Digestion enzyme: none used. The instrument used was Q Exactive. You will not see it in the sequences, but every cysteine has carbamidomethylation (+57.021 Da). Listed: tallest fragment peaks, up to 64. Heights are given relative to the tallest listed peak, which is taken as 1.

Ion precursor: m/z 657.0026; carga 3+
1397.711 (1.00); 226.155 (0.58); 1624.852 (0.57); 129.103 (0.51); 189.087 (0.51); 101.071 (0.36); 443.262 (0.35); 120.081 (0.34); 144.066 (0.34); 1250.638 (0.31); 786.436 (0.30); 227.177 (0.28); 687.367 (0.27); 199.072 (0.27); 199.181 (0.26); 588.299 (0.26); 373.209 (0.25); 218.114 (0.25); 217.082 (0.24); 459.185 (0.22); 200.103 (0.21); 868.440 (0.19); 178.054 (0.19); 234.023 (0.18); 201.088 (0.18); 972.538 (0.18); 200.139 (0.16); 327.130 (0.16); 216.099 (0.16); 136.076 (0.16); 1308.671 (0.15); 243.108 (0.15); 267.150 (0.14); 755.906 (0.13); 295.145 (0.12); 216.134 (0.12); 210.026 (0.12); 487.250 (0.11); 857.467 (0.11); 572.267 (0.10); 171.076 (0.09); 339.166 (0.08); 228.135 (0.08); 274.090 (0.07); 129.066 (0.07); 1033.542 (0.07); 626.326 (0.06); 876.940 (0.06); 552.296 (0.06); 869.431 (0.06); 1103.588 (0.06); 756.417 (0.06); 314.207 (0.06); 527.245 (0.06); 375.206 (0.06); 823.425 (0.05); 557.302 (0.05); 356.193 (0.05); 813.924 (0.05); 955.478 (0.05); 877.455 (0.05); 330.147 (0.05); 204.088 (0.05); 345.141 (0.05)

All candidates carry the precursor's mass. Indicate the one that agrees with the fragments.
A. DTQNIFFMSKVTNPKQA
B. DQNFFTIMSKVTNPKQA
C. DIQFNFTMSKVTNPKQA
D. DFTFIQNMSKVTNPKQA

Choice A, DTQNIFFMSKVTNPKQA. Count of matched b and y ions: 14 for A, 6 for B, 6 for C and 6 for D.

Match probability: 99%
Ion assignments: 101.071 [imm. Q]; 120.081 [imm. F]; 189.087 [a2]; 199.072 [b2-H2O]; 200.103 [y2-H2O]; 200.139 [NI-CO internal]; 201.088 [y2-NH3]; 216.099 [TN internal]; 216.134 [SK internal]; 217.082 [b2]; 218.114 [y2]; 226.155 [PK internal]; 228.135 [NI internal]; 243.108 [QN internal]; 267.150 [FF-CO internal]; 295.145 [FF internal]; 327.130 [b3-H2O]; 345.141 [b3]; 356.193 [QNI internal]; 375.206 [NIF internal]; 443.262 [y4]; 459.185 [b4]; 552.296 [y10 2+]; 557.302 [y5]; 572.267 [b5]; 755.906 [y13 2+]; 868.440 [y15-NH3 2+]; 972.538 [y9]; 1103.588 [y10]; 1250.638 [y11]; 1397.711 [y12]; 1624.852 [y14]